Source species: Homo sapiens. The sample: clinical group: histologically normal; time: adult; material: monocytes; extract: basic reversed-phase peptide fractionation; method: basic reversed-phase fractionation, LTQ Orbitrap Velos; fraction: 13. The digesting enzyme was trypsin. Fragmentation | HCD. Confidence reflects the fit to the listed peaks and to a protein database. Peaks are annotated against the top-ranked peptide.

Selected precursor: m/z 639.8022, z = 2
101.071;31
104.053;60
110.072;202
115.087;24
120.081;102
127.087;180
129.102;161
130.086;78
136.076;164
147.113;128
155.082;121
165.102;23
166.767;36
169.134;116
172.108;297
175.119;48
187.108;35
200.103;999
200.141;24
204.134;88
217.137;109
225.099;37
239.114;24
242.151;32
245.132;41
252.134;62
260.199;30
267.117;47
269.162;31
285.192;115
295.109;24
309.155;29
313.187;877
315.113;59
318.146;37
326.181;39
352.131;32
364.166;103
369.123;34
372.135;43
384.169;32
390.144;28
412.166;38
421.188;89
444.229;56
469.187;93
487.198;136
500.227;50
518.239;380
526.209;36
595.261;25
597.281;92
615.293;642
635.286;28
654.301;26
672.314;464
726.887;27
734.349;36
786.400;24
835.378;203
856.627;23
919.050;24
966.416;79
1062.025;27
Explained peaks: 147.113: y1, 204.134: y2, 364.166: y3, 421.188: y4, 518.239: y5, 615.293: y6, 672.314: y7, 835.378: y8, 966.416: y9, 200.103: b2, 313.187: b3, 444.229: b4, 129.102: y1-H2O, 130.086: y1-NH3, 187.108: y2-NH3, 172.108: a2, 285.192: a3, 127.087: int GP-CO, 155.082: int GP, 217.137: int LM-CO, 245.132: int LM, 252.134: int GPP, 267.117: int MY-CO, 295.109: int MY, 309.155: int GPPG, 315.113: int PGC(cam), 318.146: int YGP, 352.131: int MYG, 372.135: int PGC(cam)G, 412.166: int PPGC(cam), 469.187: int PPGC(cam)G, 104.053: immonium M, 136.076: immonium Y
Proposed peptides:
- (carb)-GVLMYGPPGC(cam)GK - near certain
Mods: carbamylation on the N-terminus and carbamidomethylation on C10; Formula: C55H87N15O16S2; Source protein: 26S proteasome regulatory subunit 6B (PSMC4, P43686); Precursor neutral mass: 1277.590 Da; Stretches of unproven order: G1-V2